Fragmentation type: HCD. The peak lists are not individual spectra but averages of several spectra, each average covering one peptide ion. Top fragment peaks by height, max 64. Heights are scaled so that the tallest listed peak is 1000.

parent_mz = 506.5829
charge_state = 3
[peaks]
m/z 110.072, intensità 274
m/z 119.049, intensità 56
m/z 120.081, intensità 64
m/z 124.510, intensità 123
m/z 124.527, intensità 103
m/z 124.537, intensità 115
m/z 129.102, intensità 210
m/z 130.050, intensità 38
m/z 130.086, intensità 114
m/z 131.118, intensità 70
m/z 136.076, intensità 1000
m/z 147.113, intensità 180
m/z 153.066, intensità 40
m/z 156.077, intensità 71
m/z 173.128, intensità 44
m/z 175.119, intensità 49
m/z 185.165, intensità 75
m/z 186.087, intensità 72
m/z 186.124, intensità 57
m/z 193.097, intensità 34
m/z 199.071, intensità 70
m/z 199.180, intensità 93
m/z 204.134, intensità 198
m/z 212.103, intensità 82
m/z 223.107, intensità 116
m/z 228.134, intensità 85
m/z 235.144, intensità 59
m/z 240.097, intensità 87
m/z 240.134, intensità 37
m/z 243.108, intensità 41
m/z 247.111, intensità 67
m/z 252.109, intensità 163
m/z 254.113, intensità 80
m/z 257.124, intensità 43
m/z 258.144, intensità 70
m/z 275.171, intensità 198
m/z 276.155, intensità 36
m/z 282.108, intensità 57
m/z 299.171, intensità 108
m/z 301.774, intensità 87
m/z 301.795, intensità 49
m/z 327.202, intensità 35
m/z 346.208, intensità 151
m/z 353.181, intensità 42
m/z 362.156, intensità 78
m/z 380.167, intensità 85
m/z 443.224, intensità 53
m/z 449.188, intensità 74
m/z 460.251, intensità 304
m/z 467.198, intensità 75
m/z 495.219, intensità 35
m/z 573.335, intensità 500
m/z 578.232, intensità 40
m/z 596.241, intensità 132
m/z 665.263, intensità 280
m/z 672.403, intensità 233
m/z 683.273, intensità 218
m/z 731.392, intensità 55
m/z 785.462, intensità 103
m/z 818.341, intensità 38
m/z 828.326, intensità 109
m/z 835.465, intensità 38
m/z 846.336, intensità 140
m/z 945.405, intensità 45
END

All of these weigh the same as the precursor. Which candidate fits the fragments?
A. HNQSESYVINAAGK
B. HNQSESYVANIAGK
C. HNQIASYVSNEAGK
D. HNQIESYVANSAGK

A = HNQSESYVINAAGK. Matched b and y ions: 15 for A, 13 for B, 5 for C and 5 for D.

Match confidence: 0.99
Marked peaks: 110.072 -> immonium H, 129.102 -> y1-H2O, 130.086 -> y1-NH3, 136.076 -> immonium Y, 147.113 -> y1, 186.087 -> int. NA, 186.124 -> y2-H2O, 204.134 -> y2, 228.134 -> int. IN, 243.108 -> int. NQ, 252.109 -> b2, 257.124 -> int. NAA, 258.144 -> y3-NH3, 275.171 -> y3, 299.171 -> int. INA, 327.202 -> int. VIN, 346.208 -> y4, 362.156 -> b3-H2O, 380.167 -> b3, 443.224 -> y5-NH3, 449.188 -> b4-H2O, 460.251 -> y5, 467.198 -> b4, 573.335 -> y6, 578.232 -> b5-H2O, 596.241 -> b5, 665.263 -> b6-H2O, 672.403 -> y7, 683.273 -> b6, 818.341 -> a7, 828.326 -> b7-H2O, 835.465 -> y8, 846.336 -> b7, 945.405 -> b8